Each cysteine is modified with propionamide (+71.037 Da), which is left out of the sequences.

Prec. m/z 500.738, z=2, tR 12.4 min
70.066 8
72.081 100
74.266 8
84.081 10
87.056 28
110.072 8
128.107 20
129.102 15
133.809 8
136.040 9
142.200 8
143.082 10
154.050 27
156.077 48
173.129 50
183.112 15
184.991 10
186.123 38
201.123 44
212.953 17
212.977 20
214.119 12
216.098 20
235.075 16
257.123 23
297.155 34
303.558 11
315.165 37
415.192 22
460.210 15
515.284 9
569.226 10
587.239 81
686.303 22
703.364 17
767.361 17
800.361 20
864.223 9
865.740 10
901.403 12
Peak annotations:
mz,ion
156.077,y1
257.123,y2
415.192,y4
587.239,y6
686.303,y7
800.361,y8
901.403,y9
201.123,b2
315.165,b3
569.226,y6-18
183.112,b2-18
297.155,b3-18
173.129,a2
186.123,int(NV-28)
214.119,int(NV)
216.098,int(TN)
72.081,imm. V
87.056,imm. N
110.072,imm. H
Best match: VTNVGDGTTH (high)
Modifications: none; Elemental formula: C40H65N13O17; Calculated mass: 999.4621 Da; Explained intensity: 70%; Backbone bonds with an ion: 7 of 9; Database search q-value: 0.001; From protein: Argininosuccinate synthase (ASS1, P14568); Protein's organism: Bos taurus; Stretches of unproven order: G5-D6, G7-T8

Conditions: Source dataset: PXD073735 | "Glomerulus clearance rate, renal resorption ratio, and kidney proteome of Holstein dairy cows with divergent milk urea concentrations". Sample: Bos taurus. Experimental condition: strain: German Holstein; material: kidney cortex and medulla; medium: total mixed ration, 15% crude protein. Protease: trypsin. Measured on Q Exactive HF.